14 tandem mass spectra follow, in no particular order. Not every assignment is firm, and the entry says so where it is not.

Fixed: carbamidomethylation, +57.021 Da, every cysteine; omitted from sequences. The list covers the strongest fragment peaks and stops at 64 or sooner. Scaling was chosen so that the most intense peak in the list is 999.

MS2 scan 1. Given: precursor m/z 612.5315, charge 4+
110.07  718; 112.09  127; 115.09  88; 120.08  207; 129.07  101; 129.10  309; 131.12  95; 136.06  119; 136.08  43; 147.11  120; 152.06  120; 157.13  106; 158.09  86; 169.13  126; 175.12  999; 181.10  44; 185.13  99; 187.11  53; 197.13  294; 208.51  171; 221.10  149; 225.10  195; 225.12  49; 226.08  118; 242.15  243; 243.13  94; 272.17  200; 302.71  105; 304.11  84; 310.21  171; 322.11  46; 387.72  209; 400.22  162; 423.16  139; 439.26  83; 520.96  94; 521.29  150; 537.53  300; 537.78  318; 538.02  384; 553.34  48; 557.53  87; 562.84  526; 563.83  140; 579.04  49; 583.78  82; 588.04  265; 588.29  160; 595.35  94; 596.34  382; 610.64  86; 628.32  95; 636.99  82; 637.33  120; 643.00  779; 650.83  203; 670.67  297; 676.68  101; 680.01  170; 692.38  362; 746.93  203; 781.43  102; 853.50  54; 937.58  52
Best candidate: DSHT(+79.97)PTSANRPGLGSDRVEQSR
Match probability: 40%
Other candidates: DS(+79.97)HTPTSANRPGLGSDRVEQSR, probability 15%; other, probability 45%
Localization is not certain.
Ion assignments, taking the likeliest candidate: 175.12 y1, 643.00 y18 3+, 110.07 imm H, 588.04 prec-H3PO4 4+, 387.72 y6 2+, 650.83 y12 2+, 588.29 prec-H3PO4 4+ 13C, 423.16 b4-H3PO4, 112.09 imm R-NH3, 610.64 y17 3+, 158.09 y1-NH3, 322.11 b3-H2O

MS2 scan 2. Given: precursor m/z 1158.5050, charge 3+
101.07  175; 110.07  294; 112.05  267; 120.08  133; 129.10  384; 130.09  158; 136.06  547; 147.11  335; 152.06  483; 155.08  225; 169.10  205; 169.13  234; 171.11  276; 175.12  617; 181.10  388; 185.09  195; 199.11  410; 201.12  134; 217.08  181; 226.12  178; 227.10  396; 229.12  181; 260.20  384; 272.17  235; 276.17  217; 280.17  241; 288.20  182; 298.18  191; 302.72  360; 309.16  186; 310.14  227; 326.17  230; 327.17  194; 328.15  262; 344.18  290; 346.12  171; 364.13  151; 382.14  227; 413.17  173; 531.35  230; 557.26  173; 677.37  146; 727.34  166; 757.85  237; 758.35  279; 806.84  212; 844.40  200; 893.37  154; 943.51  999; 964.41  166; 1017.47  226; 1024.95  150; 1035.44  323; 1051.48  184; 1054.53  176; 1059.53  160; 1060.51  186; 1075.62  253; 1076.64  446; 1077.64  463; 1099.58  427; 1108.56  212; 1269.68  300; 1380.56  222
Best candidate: EDHPVEDAAASEEPETSGTAT(+79.97)PTQPEADATVLK
Match probability: 50%
Other candidates: EDHPVEDAAASEEPETSGT(+79.97)ATPTQPEADATVLK, probability 15%; EDHPVEDAAASEEPETS(+79.97)GTATPTQPEADATVLK, probability 15%; EDHPVEDAAASEEPET(+79.97)SGTATPTQPEADATVLK, probability 10%; other, probability 10%
Localization is not certain.
Ion assignments, taking the likeliest candidate: 943.51 y9, 129.10 y1-H2O, 260.20 y2, 147.11 y1, 1035.44 b10, 1269.68 y12, 110.07 imm H, 328.15 PET internal, 326.17 PVE internal, 531.35 y5, 310.14 PET-H2O internal, 382.14 b3, 1380.56 b13, 217.08 a2, 101.07 imm Q, 413.17 PEAD internal, 346.12 SEE internal, 964.41 b9, 130.09 y1-NH3, 893.37 b8, 364.13 b3-H2O

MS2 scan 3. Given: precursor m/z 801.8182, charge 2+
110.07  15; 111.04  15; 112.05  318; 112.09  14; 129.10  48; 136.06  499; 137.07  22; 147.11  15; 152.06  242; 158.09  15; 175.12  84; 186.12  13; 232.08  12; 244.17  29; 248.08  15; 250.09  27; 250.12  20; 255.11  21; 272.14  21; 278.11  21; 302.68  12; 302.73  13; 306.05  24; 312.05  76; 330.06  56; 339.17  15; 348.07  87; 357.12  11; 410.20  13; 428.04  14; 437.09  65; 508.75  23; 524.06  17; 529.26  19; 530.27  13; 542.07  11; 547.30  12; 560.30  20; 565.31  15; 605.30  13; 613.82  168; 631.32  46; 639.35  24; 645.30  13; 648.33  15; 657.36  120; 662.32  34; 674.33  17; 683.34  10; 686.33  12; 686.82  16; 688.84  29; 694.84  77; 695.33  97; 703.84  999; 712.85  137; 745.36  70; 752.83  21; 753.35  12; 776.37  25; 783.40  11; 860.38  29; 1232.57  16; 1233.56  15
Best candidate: (+42.01)-S(+79.97)S(+79.97)PLRDNPSSANR
Match probability: 90%
Ion assignments: 613.82 y11 2+, 175.12 y1, 745.36 y7, 631.32 y6, 860.38 y8, 508.75 y9 2+, 272.14 y2-NH3, 752.83 prec-H3PO4 2+, 648.33 y12-H3PO4 2+, 158.09 y1-NH3, 112.09 imm R-NH3, 605.30 y11-NH3 2+

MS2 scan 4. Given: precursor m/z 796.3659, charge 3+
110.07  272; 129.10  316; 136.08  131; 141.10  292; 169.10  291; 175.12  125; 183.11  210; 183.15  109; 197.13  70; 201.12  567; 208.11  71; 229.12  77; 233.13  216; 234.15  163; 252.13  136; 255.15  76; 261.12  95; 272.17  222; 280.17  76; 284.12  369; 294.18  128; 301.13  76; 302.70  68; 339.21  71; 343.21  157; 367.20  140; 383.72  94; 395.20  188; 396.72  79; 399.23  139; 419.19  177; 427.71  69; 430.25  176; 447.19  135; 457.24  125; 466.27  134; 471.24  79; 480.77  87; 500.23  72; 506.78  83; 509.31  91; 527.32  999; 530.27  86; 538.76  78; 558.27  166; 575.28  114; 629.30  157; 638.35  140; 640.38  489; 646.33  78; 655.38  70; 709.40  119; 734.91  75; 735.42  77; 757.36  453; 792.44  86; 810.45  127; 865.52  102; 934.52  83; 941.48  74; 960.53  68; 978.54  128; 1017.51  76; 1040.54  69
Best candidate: TGVHYAQPYLT(+79.97)PATS(+79.97)PLSAPR
Match probability: 90%
Ion assignments: 640.38 y6, 757.36 b7, 110.07 imm H, 272.17 y2, 395.20 b4, 558.27 b5, 343.21 y3, 629.30 b6, 466.27 PLSAP internal, 136.08 imm Y, 978.54 y10-H3PO4, 810.45 y8-H3PO4, 175.12 y1, 709.40 y7-H3PO4, 530.27 a5, 538.76 y10 2+, 255.15 y2-NH3, 500.23 HYAQ internal, 427.71 b8 2+

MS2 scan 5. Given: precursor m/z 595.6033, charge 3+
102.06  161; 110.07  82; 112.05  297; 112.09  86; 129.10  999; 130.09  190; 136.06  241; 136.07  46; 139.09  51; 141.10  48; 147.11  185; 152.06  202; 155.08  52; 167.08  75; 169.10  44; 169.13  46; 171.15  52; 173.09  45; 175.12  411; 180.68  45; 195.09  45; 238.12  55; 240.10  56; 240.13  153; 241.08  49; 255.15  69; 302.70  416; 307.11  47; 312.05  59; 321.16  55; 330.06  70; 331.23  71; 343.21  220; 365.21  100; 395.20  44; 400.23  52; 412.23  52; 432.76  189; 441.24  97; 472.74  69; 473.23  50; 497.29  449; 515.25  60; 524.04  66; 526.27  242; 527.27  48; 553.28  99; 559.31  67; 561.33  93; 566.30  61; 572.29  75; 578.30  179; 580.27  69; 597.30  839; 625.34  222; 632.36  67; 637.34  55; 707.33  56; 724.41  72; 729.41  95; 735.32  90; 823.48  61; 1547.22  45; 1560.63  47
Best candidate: KEEGAEGSTS(+79.97)PATEALK
Match probability: 40%
Other candidates: KEEGAEGS(+79.97)TSPATEALK, probability 35%; KEEGAEGST(+79.97)SPATEALK, probability 15%
Localization is not certain.
Ion assignments, taking the likeliest candidate: 129.10 y1-H2O, 130.09 y1-NH3, 147.11 y1, 102.06 imm E, 240.13 b2-H2O, 365.21 y7 2+, 729.41 y7, 561.33 y5, 331.23 y3, 632.36 y6, 515.25 b5

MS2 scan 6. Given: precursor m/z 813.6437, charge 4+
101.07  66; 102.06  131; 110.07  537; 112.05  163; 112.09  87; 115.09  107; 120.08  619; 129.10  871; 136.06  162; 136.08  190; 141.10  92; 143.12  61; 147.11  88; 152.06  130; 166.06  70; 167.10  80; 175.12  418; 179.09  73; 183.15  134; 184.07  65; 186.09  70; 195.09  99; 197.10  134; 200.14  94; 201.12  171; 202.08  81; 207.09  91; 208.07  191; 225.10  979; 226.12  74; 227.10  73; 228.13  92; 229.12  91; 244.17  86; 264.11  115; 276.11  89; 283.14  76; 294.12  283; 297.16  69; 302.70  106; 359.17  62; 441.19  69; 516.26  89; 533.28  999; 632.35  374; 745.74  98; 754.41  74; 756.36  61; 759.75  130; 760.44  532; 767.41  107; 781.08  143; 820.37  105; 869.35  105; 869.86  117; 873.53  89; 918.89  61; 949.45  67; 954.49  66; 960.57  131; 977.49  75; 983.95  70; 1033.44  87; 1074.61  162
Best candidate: SHS(+79.97)FSYPRPEPENEVLDINSIKVPGGFR
Match probability: 65%
Other candidates: SHSFS(+79.97)YPRPEPENEVLDINSIKVPGGFR, probability 25%
Localization is not certain.
Ion assignments, taking the likeliest candidate: 533.28 y5, 225.10 b2, 120.08 imm F, 110.07 imm H, 760.44 y7, 175.12 y1, 632.35 y6, 294.12 b3-H3PO4, 136.08 imm Y, 201.12 SI internal, 1074.61 y10, 197.10 a2, 102.06 imm E, 960.57 y9, 869.35 b14 2+, 820.37 b14-H3PO4 2+, 200.14 IN-CO internal, 228.13 IN internal, 207.09 b2-H2O, 229.12 EV internal, 516.26 y5-NH3, 873.53 y8, 112.09 imm R-NH3, 202.08 NS internal, 227.10 PE internal, 983.95 b17-H3PO4 2+, 441.19 b4-H3PO4, 184.07 NS-H2O internal, 359.17 PGGF internal, 918.89 b15 2+

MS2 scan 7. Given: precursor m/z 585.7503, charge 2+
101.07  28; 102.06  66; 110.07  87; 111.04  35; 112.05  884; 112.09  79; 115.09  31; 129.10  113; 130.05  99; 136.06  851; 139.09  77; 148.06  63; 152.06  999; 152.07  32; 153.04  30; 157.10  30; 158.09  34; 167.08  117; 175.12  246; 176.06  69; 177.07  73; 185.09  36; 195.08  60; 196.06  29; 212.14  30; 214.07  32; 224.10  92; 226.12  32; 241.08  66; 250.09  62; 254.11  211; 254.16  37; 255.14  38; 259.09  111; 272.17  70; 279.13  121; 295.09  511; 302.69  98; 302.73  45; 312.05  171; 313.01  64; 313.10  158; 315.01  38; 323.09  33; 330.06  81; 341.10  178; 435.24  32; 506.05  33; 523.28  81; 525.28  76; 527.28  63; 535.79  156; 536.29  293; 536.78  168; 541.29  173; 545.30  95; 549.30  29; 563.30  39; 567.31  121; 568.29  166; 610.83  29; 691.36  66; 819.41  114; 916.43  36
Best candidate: S(+79.97)PSQQQRPY
Match probability: 70%
Other candidates: SPS(+79.97)QQQRPY, probability 20%
Localization is not certain.
Ion assignments, taking the likeliest candidate: 254.11 b3-H3PO4, 279.13 y2, 167.08 b2-H3PO4, 819.41 y6, 112.09 imm R-NH3, 691.36 y5, 563.30 y4, 435.24 y3, 101.07 imm Q

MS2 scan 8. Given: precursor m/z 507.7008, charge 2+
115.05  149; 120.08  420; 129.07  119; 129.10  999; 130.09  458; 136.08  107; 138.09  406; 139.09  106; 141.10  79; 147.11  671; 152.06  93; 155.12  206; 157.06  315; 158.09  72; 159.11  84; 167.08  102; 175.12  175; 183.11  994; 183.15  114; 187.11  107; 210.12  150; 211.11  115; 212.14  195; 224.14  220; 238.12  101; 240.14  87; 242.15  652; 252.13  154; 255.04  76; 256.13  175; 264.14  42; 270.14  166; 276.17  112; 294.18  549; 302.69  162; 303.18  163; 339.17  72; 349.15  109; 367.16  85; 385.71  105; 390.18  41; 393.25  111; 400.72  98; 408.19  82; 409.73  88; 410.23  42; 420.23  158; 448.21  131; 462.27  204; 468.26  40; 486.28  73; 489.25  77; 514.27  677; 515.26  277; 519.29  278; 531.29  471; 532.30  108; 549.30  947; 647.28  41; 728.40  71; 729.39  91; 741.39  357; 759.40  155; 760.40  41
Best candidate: SS(+79.97)ISS(+79.97)VFK
Match probability: 50%
Other candidates: S(+79.97)SISS(+79.97)VFK, probability 35%; SS(+79.97)IS(+79.97)SVFK, probability 5%; S(+79.97)SIS(+79.97)SVFK, probability 5%
Localization is not certain.
Ion assignments, taking the likeliest candidate: 129.10 y1-H2O, 549.30 y5-H3PO4, 147.11 y1, 294.18 y2, 130.09 y1-NH3, 120.08 imm F, 157.06 b2-H3PO4, 462.27 y4-H3PO4, 270.14 b3-H3PO4, 276.17 y2-H2O, 393.25 y3, 255.04 b2, 647.28 y5

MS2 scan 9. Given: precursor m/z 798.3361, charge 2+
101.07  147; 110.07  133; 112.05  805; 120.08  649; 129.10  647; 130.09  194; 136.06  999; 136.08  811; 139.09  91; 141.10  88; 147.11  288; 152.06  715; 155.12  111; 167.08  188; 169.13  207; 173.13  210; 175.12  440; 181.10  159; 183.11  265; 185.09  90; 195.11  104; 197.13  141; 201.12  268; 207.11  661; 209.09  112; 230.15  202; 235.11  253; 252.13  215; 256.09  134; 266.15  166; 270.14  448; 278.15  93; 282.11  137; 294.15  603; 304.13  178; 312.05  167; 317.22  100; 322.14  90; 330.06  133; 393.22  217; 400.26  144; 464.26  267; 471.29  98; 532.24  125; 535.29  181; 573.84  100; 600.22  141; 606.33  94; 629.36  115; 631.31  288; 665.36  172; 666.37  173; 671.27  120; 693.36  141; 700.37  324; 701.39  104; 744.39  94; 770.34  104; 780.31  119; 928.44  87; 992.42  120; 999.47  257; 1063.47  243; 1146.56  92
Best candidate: LSSFAS(+79.97)DDSAAAVM(+15.99)K
Match probability: 98%
Ion assignments: 120.08 imm F, 129.10 y1-H2O, 294.15 y2, 270.14 b3-H2O, 147.11 y1, 201.12 b2, 464.26 y4, 183.11 b2-H2O, 1063.47 y11-H3PO4, 393.22 y3, 173.13 a2, 230.15 y2-CH4SO, 130.09 y1-NH3, 535.29 y5, 304.13 SSF-H2O internal, 693.36 y7, 532.24 y11-H3PO4 2+, 992.42 y10-H3PO4, 629.36 y7-CH4SO, 471.29 y5-CH4SO, 744.39 y8-CH4SO, 606.33 y6, 322.14 SSF internal

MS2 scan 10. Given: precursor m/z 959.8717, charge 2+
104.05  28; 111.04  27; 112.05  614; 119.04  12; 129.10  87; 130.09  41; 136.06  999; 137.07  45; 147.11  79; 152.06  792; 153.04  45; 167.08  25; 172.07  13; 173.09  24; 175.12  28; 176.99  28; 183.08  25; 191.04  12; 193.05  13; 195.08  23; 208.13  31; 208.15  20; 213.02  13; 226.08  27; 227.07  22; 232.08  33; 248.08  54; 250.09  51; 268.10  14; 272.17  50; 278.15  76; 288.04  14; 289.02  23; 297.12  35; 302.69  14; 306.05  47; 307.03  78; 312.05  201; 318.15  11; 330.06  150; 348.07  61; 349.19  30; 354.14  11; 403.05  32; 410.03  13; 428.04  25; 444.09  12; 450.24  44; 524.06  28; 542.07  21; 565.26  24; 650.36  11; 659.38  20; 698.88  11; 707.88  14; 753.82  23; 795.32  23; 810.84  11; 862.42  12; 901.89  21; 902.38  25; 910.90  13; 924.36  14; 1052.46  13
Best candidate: EANGNVS(+79.97)DKEDDDTAMK
Match probability: 90%
Ion assignments: 129.10 y1-H2O, 147.11 y1, 278.15 y2, 450.24 y4, 130.09 y1-NH3, 297.12 b3-H2O, 349.19 y3, 104.05 imm M, 183.08 b2-H2O, 173.09 a2, 565.26 y5, 753.82 y14-H3PO4 2+, 795.32 y7, 924.36 y8, 1052.46 y9, 810.84 y15-H3PO4 2+, 354.14 b4-H2O

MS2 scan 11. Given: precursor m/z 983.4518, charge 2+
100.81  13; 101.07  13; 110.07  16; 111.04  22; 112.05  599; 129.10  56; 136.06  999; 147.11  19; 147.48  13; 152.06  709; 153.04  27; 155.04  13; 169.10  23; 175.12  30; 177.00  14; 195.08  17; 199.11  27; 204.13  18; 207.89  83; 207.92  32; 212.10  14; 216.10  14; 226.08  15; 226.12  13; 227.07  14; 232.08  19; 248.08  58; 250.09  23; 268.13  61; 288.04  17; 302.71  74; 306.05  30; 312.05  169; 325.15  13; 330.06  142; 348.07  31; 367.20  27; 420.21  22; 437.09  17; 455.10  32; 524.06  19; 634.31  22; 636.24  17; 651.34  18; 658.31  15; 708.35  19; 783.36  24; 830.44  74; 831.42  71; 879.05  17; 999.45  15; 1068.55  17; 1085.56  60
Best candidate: TPS(+79.97)VGNSSAPSAPVSQTNGK
Match probability: 35%
Other candidates: TPSVGNSS(+79.97)APSAPVSQTNGK, probability 35%; TPSVGNS(+79.97)SAPSAPVSQTNGK, probability 10%; T(+79.97)PSVGNSSAPSAPVSQTNGK, probability 10%
Localization is not certain.
Ion assignments, taking the likeliest candidate: 830.44 y8, 268.13 b3-H3PO4, 1085.56 y11, 129.10 y1-H2O, 199.11 b2, 367.20 b4-H3PO4, 783.36 b9-H3PO4, 634.31 y6, 147.11 y1, 204.13 y2, 636.24 b6, 1068.55 y11-NH3, 101.07 imm Q

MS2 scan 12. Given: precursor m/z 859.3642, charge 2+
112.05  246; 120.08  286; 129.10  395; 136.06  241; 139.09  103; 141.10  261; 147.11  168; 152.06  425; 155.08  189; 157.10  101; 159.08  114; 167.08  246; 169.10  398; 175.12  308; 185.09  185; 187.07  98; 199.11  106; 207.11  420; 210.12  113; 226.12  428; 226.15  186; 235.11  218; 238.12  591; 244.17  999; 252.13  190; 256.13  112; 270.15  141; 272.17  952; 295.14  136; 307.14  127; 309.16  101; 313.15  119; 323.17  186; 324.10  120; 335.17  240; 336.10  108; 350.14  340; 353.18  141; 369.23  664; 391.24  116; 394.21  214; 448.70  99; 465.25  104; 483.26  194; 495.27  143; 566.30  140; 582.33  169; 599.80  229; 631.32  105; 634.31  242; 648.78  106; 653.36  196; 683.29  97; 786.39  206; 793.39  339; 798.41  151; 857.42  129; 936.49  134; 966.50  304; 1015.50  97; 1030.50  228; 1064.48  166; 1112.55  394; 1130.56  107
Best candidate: SFDASPGTAGYAGS(+79.97)PPR
Match probability: 99%
Ion assignments: 272.17 y2, 369.23 y3, 238.12 ASP-H2O internal, 207.11 a2, 1112.55 y12-H3PO4, 350.14 b3, 175.12 y1, 120.08 imm F, 235.11 b2, 786.39 y8-H3PO4, 495.27 y5-H3PO4, 566.30 y6-H3PO4, 857.42 y9-H3PO4, 313.15 ASPG internal, 256.13 ASP internal, 1015.50 y11-H3PO4

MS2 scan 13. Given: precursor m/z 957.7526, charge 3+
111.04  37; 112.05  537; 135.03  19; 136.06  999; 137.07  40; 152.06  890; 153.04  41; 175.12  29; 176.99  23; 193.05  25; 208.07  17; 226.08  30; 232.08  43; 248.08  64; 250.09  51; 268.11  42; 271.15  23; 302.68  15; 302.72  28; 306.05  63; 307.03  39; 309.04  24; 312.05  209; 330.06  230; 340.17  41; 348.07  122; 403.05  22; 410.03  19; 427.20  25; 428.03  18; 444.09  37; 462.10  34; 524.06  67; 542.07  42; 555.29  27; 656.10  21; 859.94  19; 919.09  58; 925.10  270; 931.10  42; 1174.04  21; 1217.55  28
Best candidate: RNS(+79.97)SPTEASGAAGSTETTSGGSSRPGPER
Match probability: 30%
Other candidates: RNSS(+79.97)PTEASGAAGSTETTSGGSSRPGPER, probability 25%; other, probability 45%
Localization is not certain.
Ion assignments, taking the likeliest candidate: 925.10 prec-H3PO4 3+, 340.17 b3-H3PO4, 175.12 y1, 1217.55 y26 2+, 555.29 y5, 427.20 b4-H3PO4, 271.15 b2, 1174.04 y25 2+

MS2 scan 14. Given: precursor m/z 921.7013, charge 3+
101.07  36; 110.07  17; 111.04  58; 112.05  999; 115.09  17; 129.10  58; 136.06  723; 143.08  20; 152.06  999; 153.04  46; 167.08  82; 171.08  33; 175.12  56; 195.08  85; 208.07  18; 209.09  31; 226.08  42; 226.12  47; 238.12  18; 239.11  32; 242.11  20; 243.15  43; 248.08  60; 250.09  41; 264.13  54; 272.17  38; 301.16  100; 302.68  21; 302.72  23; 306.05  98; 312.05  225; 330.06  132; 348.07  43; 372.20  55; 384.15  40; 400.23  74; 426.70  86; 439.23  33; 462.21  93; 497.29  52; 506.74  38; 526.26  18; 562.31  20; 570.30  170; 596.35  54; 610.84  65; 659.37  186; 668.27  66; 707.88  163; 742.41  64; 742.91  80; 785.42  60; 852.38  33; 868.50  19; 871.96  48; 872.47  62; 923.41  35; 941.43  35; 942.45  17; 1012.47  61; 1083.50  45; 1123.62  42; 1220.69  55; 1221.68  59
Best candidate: HTSISEQSAAAAQDSGSDNGT(+79.97)PTAGS(+79.97)R
Match probability: 30%
Other candidates: HTSISEQSAAAAQDSGS(+79.97)DNGTPTAGS(+79.97)R, probability 30%; HTSISEQSAAAAQDS(+79.97)GSDNGTPTAGS(+79.97)R, probability 25%
Localization is not certain.
Ion assignments, taking the likeliest candidate: 570.30 y6-H3PO4, 301.16 y3-H3PO4, 462.21 b9-H2O 2+, 426.70 b8-H2O 2+, 668.27 y6, 1012.47 b10, 175.12 y1, 372.20 y4-H3PO4, 1083.50 b11, 506.74 b10 2+, 101.07 imm Q, 923.41 b9-H2O, 941.43 b9, 852.38 b8-H2O, 439.23 b4, 239.11 b2, 526.26 b5, 110.07 imm H

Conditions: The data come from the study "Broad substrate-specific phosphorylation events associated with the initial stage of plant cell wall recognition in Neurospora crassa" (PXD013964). Sample from Neurospora crassa. The digest was prepared with trypsin. The spectra were recorded on Q Exactive.